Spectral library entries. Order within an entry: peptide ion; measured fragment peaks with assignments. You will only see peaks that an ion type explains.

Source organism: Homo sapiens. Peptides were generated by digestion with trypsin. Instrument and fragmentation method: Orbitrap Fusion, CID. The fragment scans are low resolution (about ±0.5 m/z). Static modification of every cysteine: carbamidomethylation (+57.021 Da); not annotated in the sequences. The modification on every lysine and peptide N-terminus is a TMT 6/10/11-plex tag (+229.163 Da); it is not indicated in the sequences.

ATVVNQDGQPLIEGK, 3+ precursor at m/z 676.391
376.27(38) "y1"
433.36(89) "y2"
443.47(100) "y6(2+)"
501.23(21) "b3"
562.44(75) "y3"
563.35(34) "y3 M+1"
571.82(51) "b9(2+)"
600.55(47) "b4"
620.45(27) "b10(2+)"
714.71(17) "y11(2+) or b5"
724.75(46) "b12-18(2+)"
733.52(84) "b12(2+)"
788.50(15) "y5"
885.60(96) "y6"
886.56(46) "y6 M+1"
1142.58(91) "b9"
1143.70(55) "b9 M+1"
Probability: 99%

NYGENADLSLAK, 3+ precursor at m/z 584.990
376.35(32) "y1"
377.40(5) "y1 M+1"
439.80(3) "b6(2+)"
447.37(61) "y2"
448.37(15) "y2 M+1"
497.40(4) "b7(2+)"
536.36(4) "a3"
553.91(19) "b8(2+)"
560.40(8) "y3"
597.51(17) "b9(2+)"
645.01(100) "b10-18(2+)"
647.45(7) "y4"
648.48(3) "y4 M+1"
653.97(27) "b10(2+)"
680.53(2) "b11-18(2+)"
689.46(68) "b11(2+)"
693.38(3) "b4"
694.45(1) "b4 M+1"
878.45(2) "b6"
993.49(6) "b7"
994.52(4) "b7 M+1"
1175.58(5) "b9-18"
Probability: 99%

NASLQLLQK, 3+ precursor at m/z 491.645
365.90(5) "y4(2+)"
372.32(8) "b5(2+)"
376.31(33) "y1"
428.90(100) "b6(2+)"
485.42(34) "b7(2+)"
504.38(65) "y2"
505.35(22) "y2 M+1"
549.53(14) "b8(2+)"
617.56(11) "y3"
743.46(18) "b5"
744.53(4) "b5 M+1"
856.60(23) "b6"
857.59(7) "b6 M+1"
969.70(4) "b7"
Probability: 99%